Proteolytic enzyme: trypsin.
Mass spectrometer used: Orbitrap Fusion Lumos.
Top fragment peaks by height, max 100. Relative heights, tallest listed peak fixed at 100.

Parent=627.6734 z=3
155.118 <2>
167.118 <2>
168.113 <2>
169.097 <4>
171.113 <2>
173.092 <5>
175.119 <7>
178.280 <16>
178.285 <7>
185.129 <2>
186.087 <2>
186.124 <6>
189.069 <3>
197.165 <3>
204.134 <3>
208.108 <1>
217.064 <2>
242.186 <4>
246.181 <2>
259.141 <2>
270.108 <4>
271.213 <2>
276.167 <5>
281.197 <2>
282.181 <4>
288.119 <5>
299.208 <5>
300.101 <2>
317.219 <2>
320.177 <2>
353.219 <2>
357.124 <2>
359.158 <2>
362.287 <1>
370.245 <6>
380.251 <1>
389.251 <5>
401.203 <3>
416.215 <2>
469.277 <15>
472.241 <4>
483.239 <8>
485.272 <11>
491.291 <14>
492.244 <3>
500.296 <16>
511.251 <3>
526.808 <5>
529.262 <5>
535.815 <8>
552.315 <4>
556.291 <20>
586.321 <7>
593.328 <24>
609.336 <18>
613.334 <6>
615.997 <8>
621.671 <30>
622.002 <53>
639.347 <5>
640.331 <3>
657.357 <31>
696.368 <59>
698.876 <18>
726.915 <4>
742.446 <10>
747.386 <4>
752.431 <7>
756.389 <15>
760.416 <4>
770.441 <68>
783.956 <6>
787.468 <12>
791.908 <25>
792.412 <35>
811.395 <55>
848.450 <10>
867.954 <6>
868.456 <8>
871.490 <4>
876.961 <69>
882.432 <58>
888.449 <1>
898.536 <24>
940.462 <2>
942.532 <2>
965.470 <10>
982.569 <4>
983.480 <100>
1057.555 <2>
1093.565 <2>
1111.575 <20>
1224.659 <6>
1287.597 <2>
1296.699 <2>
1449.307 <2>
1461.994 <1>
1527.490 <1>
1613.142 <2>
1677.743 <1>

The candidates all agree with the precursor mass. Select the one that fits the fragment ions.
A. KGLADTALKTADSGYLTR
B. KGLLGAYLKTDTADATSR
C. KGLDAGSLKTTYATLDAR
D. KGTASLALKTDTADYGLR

A, which is KGLADTALKTADSGYLTR. Matched b and y ions stand at 29 for A, 6 for B, 8 for C and 5 for D.

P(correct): 0.99
Annotated peaks: 175.119 = y1 +R, 276.167 = y2 +T, 389.251 = y3 +L, 552.315 = y4 +Y, 609.336 = y5 +G, 696.368 = y6 +S, 811.395 = y7 +D, 882.432 = y8 +A, 983.480 = y9 +T, 492.244 = y9 2+, 1111.575 = y10 +K, 556.291 = y10 2+, 1224.659 = y11 +L, 698.876 = y13 2+ +TA, 756.389 = y14 2+ +D, 791.908 = y15 2+ +A, 848.450 = y16 2+ +L, 876.961 = y17 2+ +G, 186.124 = b2 +KG, 299.208 = b3 +L, 370.245 = b4 +A, 485.272 = b5 +D, 586.321 = b6 +T, 657.357 = b7 +A, 770.441 = b8 +L, 898.536 = b9 +K, 500.296 = b10 2+ +T, 535.815 = b11 2+ +A, 593.328 = b12 2+ +D, 259.141 = y2-NH3, 965.470 = y9-H2O, 483.239 = y9-H2O 2+, 1093.565 = y10-H2O, 747.386 = y14-H2O 2+, 867.954 = y17-H2O 2+, 168.113 = b2-H2O, 169.097 = b2-NH3, 281.197 = b3-H2O, 282.181 = b3-NH3, 353.219 = b4-NH3, 639.347 = b7-H2O, 640.331 = b7-NH3, 320.177 = b7-H2O 2+, 752.431 = b8-H2O, 491.291 = b10-H2O 2+, 526.808 = b11-H2O 2+, 271.213 = a3, 742.446 = a8, 621.671 = p-H2O 3+, 622.002 = p-NH3 3+, 171.113 = int. GL, 173.092 = int. TA, 185.129 = int. LA, 242.186 = int. LK, 270.108 = int. ADT-H2O, 288.119 = int. ADT, 359.158 = int. ADTA, 401.203 = int. LADT, 416.215 = int. KTAD, 792.412 = y15 2+ isotope, 868.456 = y17-H2O 2+ isotope